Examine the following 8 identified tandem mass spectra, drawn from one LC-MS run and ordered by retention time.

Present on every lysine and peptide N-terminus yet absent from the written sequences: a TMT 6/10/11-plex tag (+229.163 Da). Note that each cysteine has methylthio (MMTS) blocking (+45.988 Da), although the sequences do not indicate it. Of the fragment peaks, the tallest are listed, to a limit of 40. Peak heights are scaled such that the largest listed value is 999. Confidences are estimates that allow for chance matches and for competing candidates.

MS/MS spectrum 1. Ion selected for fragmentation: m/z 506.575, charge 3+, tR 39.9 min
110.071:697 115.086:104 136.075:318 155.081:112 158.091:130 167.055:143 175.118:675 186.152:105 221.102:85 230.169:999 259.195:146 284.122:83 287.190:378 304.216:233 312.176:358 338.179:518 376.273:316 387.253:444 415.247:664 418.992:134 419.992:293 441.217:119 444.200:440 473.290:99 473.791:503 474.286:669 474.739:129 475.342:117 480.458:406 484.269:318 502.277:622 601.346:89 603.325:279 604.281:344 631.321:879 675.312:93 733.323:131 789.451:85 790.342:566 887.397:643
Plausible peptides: {"GQSEPGEYEHR": "99%"}
Matched intensity: 74%
From protein: Cell surface glycoprotein MUC18 (Mcam, Q9EPF2)
Residues: 83-93
Taxon: Rattus norvegicus
What each peak is:
whole tag: 230.17
b4: 631.32
immonium H: 110.07
y1: 175.12
a3: 474.29
b2: 415.25
y7: 887.40
b3: 502.28
y6: 790.34
a2: 387.25
y7^2: 444.20
b1: 287.19
y2: 312.18
y4: 604.28
immonium Y: 136.08
b3-18: 484.27
a4: 603.33
a1: 259.20
y5: 733.32
y1-17: 158.09
y3: 441.22
internal PG: 155.08
internal EPG: 284.12

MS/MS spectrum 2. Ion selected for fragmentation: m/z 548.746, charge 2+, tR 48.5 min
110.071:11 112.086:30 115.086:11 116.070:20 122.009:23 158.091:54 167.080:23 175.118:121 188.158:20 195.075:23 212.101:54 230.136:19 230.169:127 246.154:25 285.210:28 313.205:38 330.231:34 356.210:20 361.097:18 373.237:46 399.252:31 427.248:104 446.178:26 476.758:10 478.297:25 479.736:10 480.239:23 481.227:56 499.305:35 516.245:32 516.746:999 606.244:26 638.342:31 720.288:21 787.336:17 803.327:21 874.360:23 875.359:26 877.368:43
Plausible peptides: {"M[Oxidation]NPNCAR": "90%"}
Matched intensity: 67%
What each peak is:
p-64^2: 516.75
whole tag: 230.17
y1: 175.12
b2-64: 427.25
y1-17: 158.09
b4-64: 638.34
immonium R-17: 112.09
y5: 606.24
y2: 246.15
y6: 720.29

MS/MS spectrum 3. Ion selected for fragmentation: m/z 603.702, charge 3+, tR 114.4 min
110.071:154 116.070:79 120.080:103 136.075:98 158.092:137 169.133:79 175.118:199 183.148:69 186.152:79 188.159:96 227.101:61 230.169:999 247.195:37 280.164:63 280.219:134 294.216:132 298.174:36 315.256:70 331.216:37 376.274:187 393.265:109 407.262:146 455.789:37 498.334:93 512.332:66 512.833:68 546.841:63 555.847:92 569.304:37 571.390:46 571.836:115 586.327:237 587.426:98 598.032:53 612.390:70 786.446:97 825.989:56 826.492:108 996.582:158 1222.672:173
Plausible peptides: {"KPEPLSIPVQSR": "99%"}
Matched intensity: 62%
From protein: DNA (cytosine-5)-methyltransferase 1 (Dnmt1, Q9Z330)
Residues: 327-338
Taxon: Rattus norvegicus
What each peak is:
whole tag: 230.17
y5: 586.33
y1: 175.12
y11: 1222.67
y9: 996.58
b3^2: 407.26
y1-17: 158.09
b1^2: 294.22
b1: 587.43
y7: 786.45
b6^2: 555.85
b7^2: 612.39
b5^2 M+1: 512.83
b5^2: 512.33
b6-18^2: 546.84
internal PLS-18: 280.16
p-17^3: 598.03
b4^2: 455.79
y5-17: 569.30
internal PLS: 298.17

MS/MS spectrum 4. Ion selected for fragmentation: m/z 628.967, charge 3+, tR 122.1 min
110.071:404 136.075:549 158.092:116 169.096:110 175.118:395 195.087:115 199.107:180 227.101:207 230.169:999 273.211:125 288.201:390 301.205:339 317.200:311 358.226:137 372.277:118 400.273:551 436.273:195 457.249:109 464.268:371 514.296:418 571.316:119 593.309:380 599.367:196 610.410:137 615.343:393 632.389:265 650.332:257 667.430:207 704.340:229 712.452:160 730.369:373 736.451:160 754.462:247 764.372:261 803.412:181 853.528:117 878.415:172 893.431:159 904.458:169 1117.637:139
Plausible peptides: {"SFEGNNNYDTPELR": "99%"}
Matched intensity: 59%
What each peak is:
whole tag: 230.17
immonium Y: 136.08
y4: 514.30
y1: 175.12
y5: 615.34
y2: 288.20
b3: 593.31
y6: 730.37
b2: 464.27
b1: 317.20
b5: 764.37
b4: 650.33
internal PE: 227.10
a2: 436.27
internal TP: 199.11
b6: 878.42
y7: 893.43
y1-17: 158.09

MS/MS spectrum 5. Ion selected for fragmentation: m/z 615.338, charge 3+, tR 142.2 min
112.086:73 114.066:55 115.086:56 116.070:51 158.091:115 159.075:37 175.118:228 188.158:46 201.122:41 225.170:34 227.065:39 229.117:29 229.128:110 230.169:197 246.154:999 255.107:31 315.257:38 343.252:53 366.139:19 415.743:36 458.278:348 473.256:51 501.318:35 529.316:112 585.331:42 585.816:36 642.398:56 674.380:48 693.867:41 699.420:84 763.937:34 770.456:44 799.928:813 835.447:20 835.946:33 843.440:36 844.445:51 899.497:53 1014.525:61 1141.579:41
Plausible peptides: {"LDALGAEDRLTVDAR": "99%"}
Matched intensity: 86%
From protein: ADP-sugar pyrophosphatase (Nudt5, Q6AY63)
Residues: 182-196
Taxon: Rattus norvegicus
What each peak is:
y2: 246.15
b13^2: 799.93
b2: 458.28
y1: 175.12
whole tag: 230.17
y1-17: 158.09
b3: 529.32
y2-17: 229.13
b5: 699.42
immonium R-17: 112.09
b8: 1014.53
b4: 642.40
b1: 343.25
b7: 899.50
y8^2: 473.26
y6: 674.38
b6: 770.46
y13^2: 693.87
internal TV: 201.12
a1: 315.26
b9^2: 585.82
y7^2: 415.74
a3: 501.32
b14^2 M+1: 835.95
b14^2: 835.45

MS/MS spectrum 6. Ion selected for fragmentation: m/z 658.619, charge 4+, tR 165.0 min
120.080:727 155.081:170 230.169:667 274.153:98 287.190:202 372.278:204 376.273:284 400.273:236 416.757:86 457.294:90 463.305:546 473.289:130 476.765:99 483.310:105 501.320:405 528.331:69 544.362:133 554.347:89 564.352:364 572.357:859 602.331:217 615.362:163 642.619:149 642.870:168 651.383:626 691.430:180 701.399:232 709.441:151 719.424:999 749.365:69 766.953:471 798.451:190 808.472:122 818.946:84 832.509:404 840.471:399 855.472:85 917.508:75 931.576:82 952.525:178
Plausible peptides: {"GITAFIVEKDM[Oxidation]PGFSTSK": "99%"}
Matched intensity: 93%
From protein: Isovaleryl-CoA dehydrogenase, mitochondrial (Ivd, P12007)
Residues: 222-239
Taxon: Rattus norvegicus
What each peak is:
b5: 719.42
b4: 572.36
immonium F: 120.08
whole tag: 230.17
y4: 651.38
y2: 463.31
b10^2: 766.95
b3: 501.32
b6: 832.51
b11^2: 840.47
y3: 564.35
y1: 376.27
b2: 400.27
internal VEKD: 701.40
internal EKD: 602.33
a2: 372.28
b1: 287.19
y5: 798.45
a5: 691.43
y7: 952.53
internal PG: 155.08
p-64^4 M+1: 642.87
b9^2: 709.44
p-64^4: 642.62
a4: 544.36
internal KD: 473.29
b3-18: 483.31
y7^2: 476.77
b4-18: 554.35
y6: 855.47
b7: 931.58
b13^2: 917.51
internal EKDM[Oxidation]: 749.37

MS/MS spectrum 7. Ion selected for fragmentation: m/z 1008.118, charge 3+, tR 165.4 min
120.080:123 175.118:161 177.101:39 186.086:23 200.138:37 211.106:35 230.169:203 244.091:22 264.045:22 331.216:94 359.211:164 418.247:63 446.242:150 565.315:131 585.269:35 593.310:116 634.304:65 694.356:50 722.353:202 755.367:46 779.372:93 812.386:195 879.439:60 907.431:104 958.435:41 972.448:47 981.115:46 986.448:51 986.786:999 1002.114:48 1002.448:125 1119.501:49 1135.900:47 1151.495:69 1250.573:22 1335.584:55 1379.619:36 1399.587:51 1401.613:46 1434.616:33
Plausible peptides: {"ESFEGQM[Oxidation]TEDNIEVGICNEAGFRR": "90%"}
Matched intensity: 87%
What each peak is:
p-64^3: 986.79
whole tag: 230.17
b4: 722.35
y14^2: 812.39
b1: 359.21
y1: 175.12
b2: 446.24
a3: 565.32
p-17^3: 1002.45
immonium F: 120.08
b3: 593.31
b6: 907.43
y2: 331.22
b5: 779.37
y10-17: 1151.50
y11^2: 634.30
a2: 418.25
a6: 879.44
b10-64: 1335.58
b10: 1399.59
a4: 694.36
p-18^3: 1002.11
y13^2: 755.37
y12-17: 1379.62
internal GQ: 186.09
internal NE: 244.09
y11-17: 1250.57
internal CN: 264.05

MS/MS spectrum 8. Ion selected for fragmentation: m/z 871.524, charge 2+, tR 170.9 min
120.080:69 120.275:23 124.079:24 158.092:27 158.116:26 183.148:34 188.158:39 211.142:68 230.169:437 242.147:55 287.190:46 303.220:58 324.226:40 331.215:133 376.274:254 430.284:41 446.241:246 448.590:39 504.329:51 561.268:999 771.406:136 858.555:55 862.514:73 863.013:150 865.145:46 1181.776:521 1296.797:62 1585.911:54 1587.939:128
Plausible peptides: {"TDDPLLQLLQK": "99%"}
Matched intensity: 86%
What each peak is:
b3: 561.27
y8: 1181.78
whole tag: 230.17
y1: 376.27
b2: 446.24
p-17^2: 863.01
b5: 771.41
b1: 331.22
p-18^2: 862.51
internal PL: 211.14
y9: 1296.80
a1: 303.22
internal LQ: 242.15
y5: 858.56
y2: 504.33
internal PLL: 324.23
internal PL-28: 183.15

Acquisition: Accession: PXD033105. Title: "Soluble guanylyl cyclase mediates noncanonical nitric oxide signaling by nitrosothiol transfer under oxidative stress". The study's record names Mus musculus and Rattus norvegicus. Proteins digested with trypsin, TMT 10-plex labelled, pooled, high-pH RP fractionated; biotinylated (formerly S-nitrosated) peptides enriched by avidin affinity; nano-LC C18 on Orbitrap, data-dependent CID MS/MS. Cleavage enzyme: trypsin. Spectra from Q Exactive HF.